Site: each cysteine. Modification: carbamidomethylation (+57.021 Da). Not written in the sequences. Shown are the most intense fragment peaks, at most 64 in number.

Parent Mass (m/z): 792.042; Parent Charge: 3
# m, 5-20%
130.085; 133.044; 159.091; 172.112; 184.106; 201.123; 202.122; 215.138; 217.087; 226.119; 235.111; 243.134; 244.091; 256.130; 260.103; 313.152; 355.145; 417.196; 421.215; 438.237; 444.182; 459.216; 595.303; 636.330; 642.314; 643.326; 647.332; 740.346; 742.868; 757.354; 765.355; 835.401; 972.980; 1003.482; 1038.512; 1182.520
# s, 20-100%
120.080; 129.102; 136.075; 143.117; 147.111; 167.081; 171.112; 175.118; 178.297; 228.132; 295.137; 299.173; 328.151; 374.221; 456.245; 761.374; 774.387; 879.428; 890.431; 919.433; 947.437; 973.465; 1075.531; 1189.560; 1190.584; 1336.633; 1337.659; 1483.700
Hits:
1. AVQMGMSSVFFNKGENCIAAGR (0.99)
PTMs: only the fixed ones
Chemical formula: C100H160N30O31S3
Matched intensity: 44%
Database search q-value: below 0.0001
From protein: Cytosolic 10-formyltetrahydrofolate dehydrogenase (Aldh1l1, Q8R0Y6)
Ion assignments:
  175.12 y1
  374.22 y4
  647.33 y6
  761.37 y7
  890.43 y8
  947.44 y9
  1075.53 y10
  1189.56 y11
  1336.63 y12
  1483.70 y13
  835.40 y15²⁺
  171.11 b2
  299.17 b3
  742.87 b14²⁺
  143.12 a2
  228.13 int VQ
  244.09 int EN
  120.08 immonium F
  133.04 immonium C(cam)

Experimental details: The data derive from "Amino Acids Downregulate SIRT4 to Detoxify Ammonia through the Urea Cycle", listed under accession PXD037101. organism=Mus musculus. The study asks how amino acids regulate ammonia removal and shows that SIRT4 removes lysine carbamylation from ornithine transcarbamylase (OTC K307) to inactivate it. These two runs are carbamyl-lysine-enriched peptide analyses of mouse liver, used to screen for carbamylated proteins. Sample conditions: material: liver; extract: carbamyl-lysine peptide immunoenrichment. enzyme=trypsin. Instrument used: Orbitrap Fusion Lumos. Fragmentation used: HCD.